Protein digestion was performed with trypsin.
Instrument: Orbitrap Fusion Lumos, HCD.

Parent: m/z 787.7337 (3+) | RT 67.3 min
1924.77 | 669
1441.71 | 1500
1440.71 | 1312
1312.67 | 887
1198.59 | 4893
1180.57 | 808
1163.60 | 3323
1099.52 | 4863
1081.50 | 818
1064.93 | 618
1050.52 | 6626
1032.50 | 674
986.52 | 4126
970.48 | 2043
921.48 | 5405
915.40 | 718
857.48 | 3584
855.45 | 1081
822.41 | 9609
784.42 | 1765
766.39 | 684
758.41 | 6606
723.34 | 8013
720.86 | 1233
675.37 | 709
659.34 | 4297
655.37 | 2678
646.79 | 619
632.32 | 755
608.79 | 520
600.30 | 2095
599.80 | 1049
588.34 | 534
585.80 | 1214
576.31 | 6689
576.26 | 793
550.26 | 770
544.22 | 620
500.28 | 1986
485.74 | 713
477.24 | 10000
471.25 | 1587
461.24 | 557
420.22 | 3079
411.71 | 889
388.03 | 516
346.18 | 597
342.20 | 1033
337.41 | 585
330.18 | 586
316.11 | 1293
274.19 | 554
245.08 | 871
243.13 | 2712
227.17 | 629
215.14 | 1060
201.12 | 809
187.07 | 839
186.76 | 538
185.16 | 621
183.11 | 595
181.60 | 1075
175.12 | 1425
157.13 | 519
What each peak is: 157.13 is a_2, 175.12 is y_1, 187.07 is int. DA, 215.14 is int. LE-CO, 243.13 is int. LE, 245.08 is int. DE, 316.11 is int. EAD, 342.20 is int. EVL, 346.18 is int. VVM(+15.99), 411.71 is y_8(2+), 420.22 is y_4, 461.24 is y_9(2+), 477.24 is y_5, 485.74 is b_10(2+), 550.26 is b_11(2+), 576.31 is y_6, 599.80 is b_12(2+), 655.37 is b_7, 659.34 is y_7-CH4SO, 720.86 is b_14(2+), 723.34 is y_7, 758.41 is y_8-CH4SO, 766.39 is parent-CH4SO(3+), 784.42 is b_8, 822.41 is y_8, 855.45 is b_9, 857.48 is y_9-CH4SO, 921.48 is y_9, 970.48 is b_10, 986.52 is y_10-CH4SO, 1050.52 is y_10, 1081.50 is b_11-H2O, 1099.52 is b_11, 1163.60 is y_11, 1180.57 is b_12-H2O, 1198.59 is b_12, 1440.71 is b_14, 1441.71 is b_14 isotope
Leading candidate: ALKDAGVEADEVLEVVM(+15.99)VGGSTR (prob. 99%)
PTMs: oxidation on M17
Theoretical neutral mass: 2360.1893 Da
Intensity explained: 84%
Bonds covered: 14 of 22
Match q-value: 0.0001
Stretches of unproven order: A1-V7, G20-T22